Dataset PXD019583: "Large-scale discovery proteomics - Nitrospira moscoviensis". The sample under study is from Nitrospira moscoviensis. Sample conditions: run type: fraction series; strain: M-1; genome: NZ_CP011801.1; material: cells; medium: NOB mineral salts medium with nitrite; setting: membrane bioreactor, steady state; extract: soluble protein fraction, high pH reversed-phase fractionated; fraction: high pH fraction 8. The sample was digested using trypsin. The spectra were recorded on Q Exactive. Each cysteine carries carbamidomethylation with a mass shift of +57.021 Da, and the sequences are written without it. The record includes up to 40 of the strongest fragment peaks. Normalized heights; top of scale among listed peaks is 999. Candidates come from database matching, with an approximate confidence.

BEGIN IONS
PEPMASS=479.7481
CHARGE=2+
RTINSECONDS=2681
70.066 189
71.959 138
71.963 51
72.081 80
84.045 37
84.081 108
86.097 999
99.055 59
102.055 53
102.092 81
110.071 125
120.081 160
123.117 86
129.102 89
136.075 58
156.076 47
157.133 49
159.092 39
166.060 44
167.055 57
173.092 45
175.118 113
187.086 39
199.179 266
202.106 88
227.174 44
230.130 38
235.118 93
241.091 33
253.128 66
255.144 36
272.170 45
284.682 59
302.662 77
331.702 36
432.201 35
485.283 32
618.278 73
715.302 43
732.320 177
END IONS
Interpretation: LINWCPR, high
Elemental formula: C43H67N13O10S
Calculated mass: 957.4855 Da
Precursor mass error: -4.0 ppm
Cleavages seen: 5 of 6
Protein match: Valine--tRNA ligase (valS, A0A0K2GDE5)
Protein's organism: Nitrospira moscoviensis
Assigned peaks:
- y1 +R, 175.118
- y2 +P, 272.170
- y3 +C, 432.201
- y4 +W, 618.278
- y5 +N, 732.320
- b2 +LI, 227.174
- y2-NH3, 255.144
- a2, 199.179
- imm. P, 70.066
- imm. L/I, 86.097
- imm. W, 159.092